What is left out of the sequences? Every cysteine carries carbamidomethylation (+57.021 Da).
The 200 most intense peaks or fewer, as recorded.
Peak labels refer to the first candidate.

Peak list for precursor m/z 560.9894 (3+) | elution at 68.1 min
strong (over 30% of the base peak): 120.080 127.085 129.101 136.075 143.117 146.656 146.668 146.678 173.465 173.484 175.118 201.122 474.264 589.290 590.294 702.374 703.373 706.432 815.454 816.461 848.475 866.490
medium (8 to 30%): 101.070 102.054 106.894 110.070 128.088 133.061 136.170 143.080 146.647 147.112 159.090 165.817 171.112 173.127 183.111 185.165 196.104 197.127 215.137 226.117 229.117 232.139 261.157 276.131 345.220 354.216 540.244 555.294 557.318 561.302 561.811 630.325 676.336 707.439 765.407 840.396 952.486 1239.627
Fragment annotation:
- 589.290: y(5)
- 702.374: y(6)
- 201.122: a(2)
- 866.490: b(8)
- 703.373: y(6) 13C
- 474.264: y(4)
- 815.454: y(7)
- 848.475: b(8)-H2O
- 175.118: y(1)
- 590.294: y(5) 13C
- 816.461: y(7) 13C
- 102.054: a(1)
- 345.220: y(3)
- 232.139: y(2)
- 229.117: b(2)
Best match: EVTKPTPLILDELGR
Est. probability: 99%
Mods: none
Chemical formula: C75H129N19O24
Share of listed intensity explained: 34%
Cleavages seen: 8 of 14
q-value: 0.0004

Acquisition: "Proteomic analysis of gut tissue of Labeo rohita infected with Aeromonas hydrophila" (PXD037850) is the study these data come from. In terms of species, the sample is from Labeo rohita. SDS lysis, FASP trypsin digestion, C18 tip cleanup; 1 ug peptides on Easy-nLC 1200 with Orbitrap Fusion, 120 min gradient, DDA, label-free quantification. The sample: material: intestine tissue; treatment: vehicle (PBS injection); time: 48 hours post infection. Proteolysis: trypsin. MS2 spectra: HCD, acquired on Orbitrap Fusion.